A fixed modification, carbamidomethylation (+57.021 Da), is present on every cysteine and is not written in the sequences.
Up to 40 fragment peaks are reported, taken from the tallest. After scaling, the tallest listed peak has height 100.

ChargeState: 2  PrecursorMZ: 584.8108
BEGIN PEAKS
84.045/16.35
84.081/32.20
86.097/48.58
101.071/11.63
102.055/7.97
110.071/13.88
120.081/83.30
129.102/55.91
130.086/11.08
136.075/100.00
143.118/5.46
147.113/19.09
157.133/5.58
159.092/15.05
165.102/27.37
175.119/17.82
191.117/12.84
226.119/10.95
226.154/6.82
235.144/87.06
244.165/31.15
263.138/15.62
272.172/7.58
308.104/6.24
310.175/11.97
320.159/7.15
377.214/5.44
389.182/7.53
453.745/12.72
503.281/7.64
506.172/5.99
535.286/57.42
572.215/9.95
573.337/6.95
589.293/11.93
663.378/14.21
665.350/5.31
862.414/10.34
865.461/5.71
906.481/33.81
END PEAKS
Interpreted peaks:
147.113 y1 +K
310.175 y2 +Y
535.286 y4 +PQ
663.378 y5 +K
906.481 y7 +GW
453.745 y7++
503.281 y8++ +V
263.138 b2 +YV
320.159 b3 +G
129.102 y1-H2O
130.086 y1-NH3
235.144 a2
226.119 int. PQ
226.154 int. KP
389.182 int. PQY
84.045 immonium Q-NH3
84.081 immonium K-NH3
101.071 immonium Q
136.075 immonium Y
159.092 immonium W
Call: YVGWKPQYK
Confidence: very high
PTMs: none; Theoretical neutral mass: 1167.6077 Da; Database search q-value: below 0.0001; Source protein: Large ribosomal subunit protein uL23c (rpl23, A0T0I0); Residues: 76-84; Precursor neutral mass: 1167.607 Da

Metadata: Source species: Phaeodactylum tricornutum. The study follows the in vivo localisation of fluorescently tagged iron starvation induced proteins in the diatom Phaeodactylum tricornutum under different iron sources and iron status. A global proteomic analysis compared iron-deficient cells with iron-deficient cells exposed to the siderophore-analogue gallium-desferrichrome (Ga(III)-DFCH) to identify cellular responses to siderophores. Sample details: material: cells. The digest was prepared with trypsin. Instrument of acquisition: Q Exactive Plus.